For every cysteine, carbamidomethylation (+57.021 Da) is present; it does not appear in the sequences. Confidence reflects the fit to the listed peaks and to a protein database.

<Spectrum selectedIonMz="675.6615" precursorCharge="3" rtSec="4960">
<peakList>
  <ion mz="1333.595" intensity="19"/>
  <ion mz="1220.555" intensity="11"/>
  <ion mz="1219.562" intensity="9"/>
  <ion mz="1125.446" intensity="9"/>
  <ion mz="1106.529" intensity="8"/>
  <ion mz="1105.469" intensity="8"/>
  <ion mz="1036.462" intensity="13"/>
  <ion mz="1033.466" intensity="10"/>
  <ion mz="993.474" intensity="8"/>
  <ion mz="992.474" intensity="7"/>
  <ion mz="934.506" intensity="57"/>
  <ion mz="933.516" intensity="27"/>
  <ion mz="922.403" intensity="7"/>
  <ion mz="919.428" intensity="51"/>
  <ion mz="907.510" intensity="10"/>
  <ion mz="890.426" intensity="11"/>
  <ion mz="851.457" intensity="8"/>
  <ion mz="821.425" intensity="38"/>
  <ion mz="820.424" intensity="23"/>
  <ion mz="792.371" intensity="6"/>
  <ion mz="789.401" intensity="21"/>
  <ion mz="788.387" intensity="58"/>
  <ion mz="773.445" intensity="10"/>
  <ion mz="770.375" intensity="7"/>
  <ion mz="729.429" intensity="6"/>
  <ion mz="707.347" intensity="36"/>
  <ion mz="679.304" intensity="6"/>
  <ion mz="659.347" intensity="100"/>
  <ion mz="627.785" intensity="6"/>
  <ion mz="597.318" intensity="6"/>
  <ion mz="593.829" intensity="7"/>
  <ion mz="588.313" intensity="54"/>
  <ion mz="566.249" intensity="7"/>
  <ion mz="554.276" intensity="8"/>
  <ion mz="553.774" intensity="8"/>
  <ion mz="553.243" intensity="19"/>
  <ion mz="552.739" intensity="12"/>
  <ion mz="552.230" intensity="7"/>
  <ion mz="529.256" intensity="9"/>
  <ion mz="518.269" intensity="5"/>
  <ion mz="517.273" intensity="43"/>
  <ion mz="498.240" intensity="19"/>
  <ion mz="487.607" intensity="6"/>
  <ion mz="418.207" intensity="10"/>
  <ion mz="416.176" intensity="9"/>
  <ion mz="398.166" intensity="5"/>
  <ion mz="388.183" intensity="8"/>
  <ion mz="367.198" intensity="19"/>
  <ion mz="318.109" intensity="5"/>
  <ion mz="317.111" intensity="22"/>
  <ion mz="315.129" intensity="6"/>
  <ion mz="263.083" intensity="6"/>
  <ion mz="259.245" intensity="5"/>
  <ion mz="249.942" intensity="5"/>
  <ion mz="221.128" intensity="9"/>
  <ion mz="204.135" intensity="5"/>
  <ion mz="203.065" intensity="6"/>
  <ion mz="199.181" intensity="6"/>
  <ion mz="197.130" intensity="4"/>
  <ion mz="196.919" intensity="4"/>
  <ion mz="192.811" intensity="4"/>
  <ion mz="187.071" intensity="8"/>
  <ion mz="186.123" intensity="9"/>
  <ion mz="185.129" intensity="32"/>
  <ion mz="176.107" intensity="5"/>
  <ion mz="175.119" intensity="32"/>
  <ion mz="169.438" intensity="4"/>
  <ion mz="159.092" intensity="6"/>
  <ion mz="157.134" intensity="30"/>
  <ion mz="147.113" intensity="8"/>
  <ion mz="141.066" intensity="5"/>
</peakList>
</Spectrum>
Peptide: LALEQHNWNMEAAVQDR
Match confidence: 99%
Not ruled out: n/a
Elemental formula: C86H133N27O28S
Calculated monoisotopic mass: 2023.9534 Da
Precursor error: +4.6 ppm
Share of listed intensity explained: 49%
Bonds covered: 11 of 16
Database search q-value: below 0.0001
Organism: Mus musculus
Observed mass: 2023.963 Da
Annotated peaks: 659.35 y6, 788.39 y7, 588.31 y5, 919.43 y8, 517.27 y4, 185.13 b2, 175.12 y1, 157.13 a2, 789.40 b7-NH3, 1333.60 y11, 1220.56 b10-NH3, 1033.47 y9, 418.21 y3, 1219.56 y10, 554.28 b9^2+ isotope, 1106.53 b9, 553.77 b9^2+, 566.25 int QHNW, 770.38 y7-H2O, 552.23 int HNWN, 159.09 immonium W

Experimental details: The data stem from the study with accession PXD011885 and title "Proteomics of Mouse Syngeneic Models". Taxonomy: Mus musculus. Conditions of this sample: strain: A20; tumor type: B cell lymphoma; extract: membrane-enriched fraction. For digestion, trypsin was used. Fragment spectra were generated by HCD and measured on Q Exactive.